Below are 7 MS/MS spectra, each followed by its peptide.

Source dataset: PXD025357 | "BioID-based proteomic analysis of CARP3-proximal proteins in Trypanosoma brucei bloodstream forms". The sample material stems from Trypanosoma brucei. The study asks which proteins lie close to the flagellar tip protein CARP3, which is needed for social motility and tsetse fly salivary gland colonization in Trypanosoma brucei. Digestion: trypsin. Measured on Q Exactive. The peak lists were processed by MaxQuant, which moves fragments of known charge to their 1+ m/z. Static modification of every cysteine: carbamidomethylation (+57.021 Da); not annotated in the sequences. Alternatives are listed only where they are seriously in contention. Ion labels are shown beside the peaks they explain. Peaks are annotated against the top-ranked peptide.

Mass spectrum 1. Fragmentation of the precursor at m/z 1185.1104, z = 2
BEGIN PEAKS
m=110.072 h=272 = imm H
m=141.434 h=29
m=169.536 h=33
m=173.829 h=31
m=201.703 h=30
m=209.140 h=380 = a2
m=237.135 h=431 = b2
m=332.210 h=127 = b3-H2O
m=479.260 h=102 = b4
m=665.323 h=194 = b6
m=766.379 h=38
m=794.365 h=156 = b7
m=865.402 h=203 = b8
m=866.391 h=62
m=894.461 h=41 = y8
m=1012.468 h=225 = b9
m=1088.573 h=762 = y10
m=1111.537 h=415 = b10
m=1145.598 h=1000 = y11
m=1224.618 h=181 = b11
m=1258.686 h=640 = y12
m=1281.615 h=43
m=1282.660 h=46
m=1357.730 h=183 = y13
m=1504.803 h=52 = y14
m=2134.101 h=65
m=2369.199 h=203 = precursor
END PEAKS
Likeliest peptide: HVLEADEAFVLGPPPASTSYLR (0.90)

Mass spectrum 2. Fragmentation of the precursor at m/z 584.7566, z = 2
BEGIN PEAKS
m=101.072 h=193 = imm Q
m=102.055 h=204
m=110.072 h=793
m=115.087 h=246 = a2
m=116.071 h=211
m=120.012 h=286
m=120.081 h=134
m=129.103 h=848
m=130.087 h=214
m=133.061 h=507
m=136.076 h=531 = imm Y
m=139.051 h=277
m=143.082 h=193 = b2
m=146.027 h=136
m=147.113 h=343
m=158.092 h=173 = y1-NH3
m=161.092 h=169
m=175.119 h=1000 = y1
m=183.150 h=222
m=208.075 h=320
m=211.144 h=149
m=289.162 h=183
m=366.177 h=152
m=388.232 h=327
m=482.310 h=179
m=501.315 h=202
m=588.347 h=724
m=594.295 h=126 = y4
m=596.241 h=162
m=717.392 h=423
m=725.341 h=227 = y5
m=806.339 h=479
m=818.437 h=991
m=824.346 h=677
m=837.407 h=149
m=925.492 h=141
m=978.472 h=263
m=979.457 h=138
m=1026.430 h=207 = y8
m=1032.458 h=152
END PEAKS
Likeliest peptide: AADDAMQYQR (0.90)

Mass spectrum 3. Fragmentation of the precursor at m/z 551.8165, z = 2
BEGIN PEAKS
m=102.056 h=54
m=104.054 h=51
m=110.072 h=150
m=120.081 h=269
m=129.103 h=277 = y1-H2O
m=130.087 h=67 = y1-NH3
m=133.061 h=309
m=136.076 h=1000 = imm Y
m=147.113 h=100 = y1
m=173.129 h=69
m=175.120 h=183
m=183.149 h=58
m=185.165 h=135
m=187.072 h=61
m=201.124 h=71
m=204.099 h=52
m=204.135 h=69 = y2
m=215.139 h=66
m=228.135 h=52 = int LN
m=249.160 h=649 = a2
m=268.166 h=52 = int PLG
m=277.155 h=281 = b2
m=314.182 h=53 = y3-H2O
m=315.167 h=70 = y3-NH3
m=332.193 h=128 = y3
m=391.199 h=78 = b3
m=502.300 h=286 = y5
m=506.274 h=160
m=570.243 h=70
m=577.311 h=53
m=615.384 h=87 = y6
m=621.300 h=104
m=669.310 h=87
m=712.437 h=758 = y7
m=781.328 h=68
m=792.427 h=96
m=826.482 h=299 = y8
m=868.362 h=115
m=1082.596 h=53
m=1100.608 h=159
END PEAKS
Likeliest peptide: YLNPLGIQGK (0.99)

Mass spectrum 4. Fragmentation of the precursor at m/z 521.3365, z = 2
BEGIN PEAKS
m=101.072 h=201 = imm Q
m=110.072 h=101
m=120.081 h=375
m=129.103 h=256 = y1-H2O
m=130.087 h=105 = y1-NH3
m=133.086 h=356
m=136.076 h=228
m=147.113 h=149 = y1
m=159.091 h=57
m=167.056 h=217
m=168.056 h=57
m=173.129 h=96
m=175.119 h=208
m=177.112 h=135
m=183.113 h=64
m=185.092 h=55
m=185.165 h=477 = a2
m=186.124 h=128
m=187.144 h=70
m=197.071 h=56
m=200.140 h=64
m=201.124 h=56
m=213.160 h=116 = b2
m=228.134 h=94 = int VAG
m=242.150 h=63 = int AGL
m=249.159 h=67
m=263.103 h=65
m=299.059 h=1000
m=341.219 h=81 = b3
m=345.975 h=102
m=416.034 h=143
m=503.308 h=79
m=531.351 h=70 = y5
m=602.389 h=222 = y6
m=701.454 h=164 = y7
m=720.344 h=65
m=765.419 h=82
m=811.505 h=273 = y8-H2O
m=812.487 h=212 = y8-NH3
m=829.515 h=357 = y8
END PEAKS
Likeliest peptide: LVQVAGLTLK (0.99)

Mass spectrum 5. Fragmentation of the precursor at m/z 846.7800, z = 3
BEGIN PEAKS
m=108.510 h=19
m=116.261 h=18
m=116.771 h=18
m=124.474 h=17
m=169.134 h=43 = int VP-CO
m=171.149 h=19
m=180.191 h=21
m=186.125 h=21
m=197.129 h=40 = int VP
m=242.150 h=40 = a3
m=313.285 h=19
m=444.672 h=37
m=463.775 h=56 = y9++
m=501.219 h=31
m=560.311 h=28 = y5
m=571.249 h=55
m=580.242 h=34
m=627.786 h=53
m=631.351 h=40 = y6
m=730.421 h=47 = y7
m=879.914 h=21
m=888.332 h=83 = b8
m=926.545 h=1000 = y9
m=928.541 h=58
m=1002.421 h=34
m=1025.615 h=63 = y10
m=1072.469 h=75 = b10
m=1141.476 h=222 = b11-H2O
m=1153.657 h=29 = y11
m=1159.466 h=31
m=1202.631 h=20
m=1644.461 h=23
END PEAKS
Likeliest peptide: TPAQDMDEIASLLQVPVVAGTINR (0.90)

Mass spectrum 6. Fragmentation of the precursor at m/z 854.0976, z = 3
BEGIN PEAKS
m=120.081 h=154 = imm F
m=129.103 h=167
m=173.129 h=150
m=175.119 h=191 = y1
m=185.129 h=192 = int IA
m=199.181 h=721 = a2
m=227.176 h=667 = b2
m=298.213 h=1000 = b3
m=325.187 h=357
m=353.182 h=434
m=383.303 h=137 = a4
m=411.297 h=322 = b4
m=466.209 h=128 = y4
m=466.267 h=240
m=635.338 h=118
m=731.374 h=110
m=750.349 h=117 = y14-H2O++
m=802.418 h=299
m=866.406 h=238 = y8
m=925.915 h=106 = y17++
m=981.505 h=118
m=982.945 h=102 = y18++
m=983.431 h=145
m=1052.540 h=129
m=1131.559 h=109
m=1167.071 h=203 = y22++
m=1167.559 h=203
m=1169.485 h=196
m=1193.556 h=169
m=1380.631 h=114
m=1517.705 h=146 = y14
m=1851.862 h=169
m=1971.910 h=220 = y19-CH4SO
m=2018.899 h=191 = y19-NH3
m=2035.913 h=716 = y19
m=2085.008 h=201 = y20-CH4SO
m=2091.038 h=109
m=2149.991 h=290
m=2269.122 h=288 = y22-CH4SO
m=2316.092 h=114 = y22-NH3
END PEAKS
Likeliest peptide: LIALLANGEFHSGEQLGETLGM(ox)SR with an M+1 precursor (0.90)

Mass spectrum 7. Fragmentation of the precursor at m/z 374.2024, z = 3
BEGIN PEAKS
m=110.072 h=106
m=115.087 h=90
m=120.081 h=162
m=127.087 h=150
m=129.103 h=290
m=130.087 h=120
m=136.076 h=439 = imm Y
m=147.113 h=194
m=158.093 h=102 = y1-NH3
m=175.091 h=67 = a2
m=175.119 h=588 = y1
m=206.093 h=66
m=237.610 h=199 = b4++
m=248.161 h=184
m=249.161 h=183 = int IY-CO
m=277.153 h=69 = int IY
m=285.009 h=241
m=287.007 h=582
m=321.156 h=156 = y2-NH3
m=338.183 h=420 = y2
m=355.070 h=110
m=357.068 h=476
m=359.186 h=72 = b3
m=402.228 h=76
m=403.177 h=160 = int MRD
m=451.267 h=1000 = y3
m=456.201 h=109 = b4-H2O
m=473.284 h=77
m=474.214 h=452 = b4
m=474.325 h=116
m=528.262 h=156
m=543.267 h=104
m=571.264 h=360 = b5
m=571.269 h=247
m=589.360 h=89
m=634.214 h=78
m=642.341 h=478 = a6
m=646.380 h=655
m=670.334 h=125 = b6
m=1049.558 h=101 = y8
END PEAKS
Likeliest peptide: AMRDPVIYR (0.99)